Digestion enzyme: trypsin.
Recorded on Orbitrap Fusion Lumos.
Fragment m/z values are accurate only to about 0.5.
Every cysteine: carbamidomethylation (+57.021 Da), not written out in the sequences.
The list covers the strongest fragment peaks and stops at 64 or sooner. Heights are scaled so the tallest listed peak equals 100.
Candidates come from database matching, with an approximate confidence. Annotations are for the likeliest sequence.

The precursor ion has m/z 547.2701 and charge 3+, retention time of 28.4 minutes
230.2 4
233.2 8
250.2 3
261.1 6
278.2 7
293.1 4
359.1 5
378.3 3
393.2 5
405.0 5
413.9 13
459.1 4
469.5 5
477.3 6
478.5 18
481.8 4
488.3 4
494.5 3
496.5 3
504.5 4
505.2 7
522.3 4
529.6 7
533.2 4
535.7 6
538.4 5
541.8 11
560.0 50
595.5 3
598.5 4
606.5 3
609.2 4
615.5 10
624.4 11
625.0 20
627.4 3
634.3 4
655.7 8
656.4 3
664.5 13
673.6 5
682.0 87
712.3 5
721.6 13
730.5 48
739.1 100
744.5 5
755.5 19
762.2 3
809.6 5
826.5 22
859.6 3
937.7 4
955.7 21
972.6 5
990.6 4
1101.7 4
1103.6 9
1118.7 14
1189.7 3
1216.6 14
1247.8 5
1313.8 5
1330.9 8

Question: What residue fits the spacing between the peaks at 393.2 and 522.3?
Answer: A residue mass of 129.0, that of glutamate (E), matches the observed gap of 129.1.

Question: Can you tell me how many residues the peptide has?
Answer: Length: 13 residues.

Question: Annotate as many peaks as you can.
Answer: 755.5 y6 | 378.3 y6++ | 826.5 y7 | 413.9 y7++ | 955.7 y8 | 478.5 y8++ | 1118.7 y9 | 560.0 y9++ | 1247.8 y10 | 624.4 y10++ | 682.0 y11++ | 739.1 y12++ | 278.2 b2 | 393.2 b3 | 522.3 b4 | 634.3 b10++ | 809.6 y7-NH3 | 937.7 y8-H2O | 1101.7 y9-NH3 | 615.5 y10-H2O++ | 505.2 b4-NH3 | 250.2 a2 | 541.8 p-H2O+++

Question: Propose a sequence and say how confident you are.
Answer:
- YNDEYEAPRELIK, very high

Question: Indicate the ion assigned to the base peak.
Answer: The m/z 739.1 peak is y12++, meaning the last 12 residues (NDEYEAPRELIK), charge 2+.